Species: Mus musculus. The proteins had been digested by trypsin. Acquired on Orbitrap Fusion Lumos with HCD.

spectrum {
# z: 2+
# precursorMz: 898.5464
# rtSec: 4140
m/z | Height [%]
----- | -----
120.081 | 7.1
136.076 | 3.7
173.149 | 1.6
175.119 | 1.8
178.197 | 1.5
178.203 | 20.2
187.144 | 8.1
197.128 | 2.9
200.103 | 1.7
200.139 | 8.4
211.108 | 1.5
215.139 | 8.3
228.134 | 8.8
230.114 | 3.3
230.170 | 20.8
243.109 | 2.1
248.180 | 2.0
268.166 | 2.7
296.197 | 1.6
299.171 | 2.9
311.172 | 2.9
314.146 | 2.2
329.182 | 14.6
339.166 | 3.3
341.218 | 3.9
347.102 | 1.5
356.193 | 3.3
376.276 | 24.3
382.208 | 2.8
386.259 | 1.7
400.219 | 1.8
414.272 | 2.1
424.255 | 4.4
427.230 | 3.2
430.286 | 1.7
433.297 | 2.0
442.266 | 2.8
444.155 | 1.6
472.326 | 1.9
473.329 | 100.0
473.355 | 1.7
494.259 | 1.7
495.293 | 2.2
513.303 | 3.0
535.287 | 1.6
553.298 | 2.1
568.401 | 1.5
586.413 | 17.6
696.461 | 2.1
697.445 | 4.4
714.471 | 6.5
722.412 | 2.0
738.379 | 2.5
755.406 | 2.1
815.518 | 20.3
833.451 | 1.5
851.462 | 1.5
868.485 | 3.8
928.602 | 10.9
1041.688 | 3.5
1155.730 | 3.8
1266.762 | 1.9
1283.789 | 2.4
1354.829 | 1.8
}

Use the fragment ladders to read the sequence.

Precursor (2+) at m/z 898.5464: neutral mass 1795.078 Da.

y ladder as read from the C-terminus, with water plus a proton (19.018) as the base:
y1 376.276: +357.258 = K(+229.16)
y2 473.329: +97.053 = P
y3 586.413: +113.084 = L/I
y4 714.471: +128.058 = Q
y5 815.518: +101.047 = T
y6 928.602: +113.084 = L/I
y7 1041.688: +113.086 = L/I
y8 1155.730: +114.042 = N
y9 1283.789: +128.059 = Q
y10 1354.829: +71.040 = A
Difference between MH+ and the last y ion: 441.26 = a stretch of undetermined residues

b ions read from the N-terminal end; the starting point is a proton (1.007):
b2 215.139: +214.132 = a gap consistent with L/I + T
b3 329.182: +114.043 = N
b4 442.266: +113.084 = L/I
b5 513.303: +71.037 = A
b7 755.406: +242.103 = a gap consistent with N + Q
b8 868.485: +113.079 = L/I

Reading, N- to C-terminus: [gap 214.132]NLAQNLLTQLPK[TMT6plex] (unresolved stretches are given as masses). I and L are not distinguished.

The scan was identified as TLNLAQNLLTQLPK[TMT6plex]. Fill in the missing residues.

The gap of 214.132 is TL, calculated 214.132.
Peptide mass: 1795.077 Da (calculated).

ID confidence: 0.99
Identified fragments: y1 (376.276) | y2 (473.329) | y3 (586.413) | y4 (714.471) | y5 (815.518) | y6 (928.602) | y7 (1041.688) | y8 (1155.730) | y9 (1283.789) | y10 (1354.829) | b2 (215.139) | b3 (329.182) | b4 (442.266) | b5 (513.303) | b7 (755.406) | b8 (868.485) | y3-H2O (568.401) | y4-H2O (696.461) | y4-NH3 (697.445) | y9-NH3 (1266.762) | b2-H2O (197.128) | b3-H2O (311.172) | b4-H2O (424.255) | b5-H2O (495.293) | b7-NH3 (738.379) | b8-NH3 (851.462) | a2 (187.144) | a4 (414.272) | internal AQ (200.103) | internal LN-CO (200.139) | internal LN (228.134) | internal TQ (230.114) | internal QN (243.109) | internal NLA (299.171) | internal AQN (314.146) | internal LNL (341.218) | internal QNL (356.193) | internal NLAQ (427.230) | intact tag (230.170)